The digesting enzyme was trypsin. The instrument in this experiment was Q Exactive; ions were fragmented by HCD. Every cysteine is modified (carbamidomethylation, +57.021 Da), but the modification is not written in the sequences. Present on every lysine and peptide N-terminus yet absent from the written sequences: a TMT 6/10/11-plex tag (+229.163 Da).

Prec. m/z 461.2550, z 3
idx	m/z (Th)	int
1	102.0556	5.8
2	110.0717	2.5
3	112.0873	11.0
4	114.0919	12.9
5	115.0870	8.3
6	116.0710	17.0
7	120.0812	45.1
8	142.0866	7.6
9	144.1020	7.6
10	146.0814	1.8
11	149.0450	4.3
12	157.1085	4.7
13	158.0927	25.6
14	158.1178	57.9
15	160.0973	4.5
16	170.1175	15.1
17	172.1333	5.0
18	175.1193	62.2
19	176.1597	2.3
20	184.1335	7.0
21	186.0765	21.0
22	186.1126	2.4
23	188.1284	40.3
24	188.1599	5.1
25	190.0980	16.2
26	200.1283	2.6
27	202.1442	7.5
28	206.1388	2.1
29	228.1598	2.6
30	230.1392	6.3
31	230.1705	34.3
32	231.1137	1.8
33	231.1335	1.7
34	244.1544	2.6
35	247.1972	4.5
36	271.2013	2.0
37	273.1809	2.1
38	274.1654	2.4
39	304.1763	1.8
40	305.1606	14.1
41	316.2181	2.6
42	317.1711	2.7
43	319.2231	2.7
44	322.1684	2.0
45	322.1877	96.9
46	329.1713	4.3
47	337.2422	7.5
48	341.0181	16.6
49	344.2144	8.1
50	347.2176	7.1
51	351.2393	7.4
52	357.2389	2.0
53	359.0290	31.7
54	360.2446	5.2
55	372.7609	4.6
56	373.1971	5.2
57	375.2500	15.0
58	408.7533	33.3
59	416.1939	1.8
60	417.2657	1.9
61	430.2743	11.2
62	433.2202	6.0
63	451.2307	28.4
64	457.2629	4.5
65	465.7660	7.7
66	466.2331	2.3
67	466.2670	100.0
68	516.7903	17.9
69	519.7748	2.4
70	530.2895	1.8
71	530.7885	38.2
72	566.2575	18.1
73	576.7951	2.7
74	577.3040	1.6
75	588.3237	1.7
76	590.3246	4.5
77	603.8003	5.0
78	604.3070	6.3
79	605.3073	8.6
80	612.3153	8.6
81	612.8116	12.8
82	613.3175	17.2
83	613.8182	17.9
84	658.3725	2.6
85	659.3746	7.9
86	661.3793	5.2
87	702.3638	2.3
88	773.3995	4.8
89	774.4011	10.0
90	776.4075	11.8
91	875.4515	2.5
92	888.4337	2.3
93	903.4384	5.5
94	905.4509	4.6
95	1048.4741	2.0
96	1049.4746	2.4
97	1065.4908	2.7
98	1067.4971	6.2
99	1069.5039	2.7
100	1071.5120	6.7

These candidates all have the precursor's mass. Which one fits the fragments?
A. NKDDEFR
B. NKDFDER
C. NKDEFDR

Final answer: A, NKDDEFR. Ion types: b and y; matched: 10 for A, 6 for B and 6 for C.

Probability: 99%
What each peak is: immonium E = 102.0556, immonium R-NH3 = 112.0873, immonium F = 120.0812, y1-H2O = 157.1085, y1-NH3 = 158.0927, y1 = 175.1193, cleaved tag = 230.1705, y2-H2O = 304.1763, y2-NH3 = 305.1606, a1 = 316.2181, y2 = 322.1877, b1 = 344.2144, b2²⁺ = 351.2393, b3²⁺ = 408.7533, y3-H2O = 433.2202, y3 = 451.2307, b4-H2O²⁺ = 457.2629, b4²⁺ = 466.2670, y6²⁺ = 519.7748, b5²⁺ = 530.7885, y4 = 566.2575, int(KDD) = 588.3237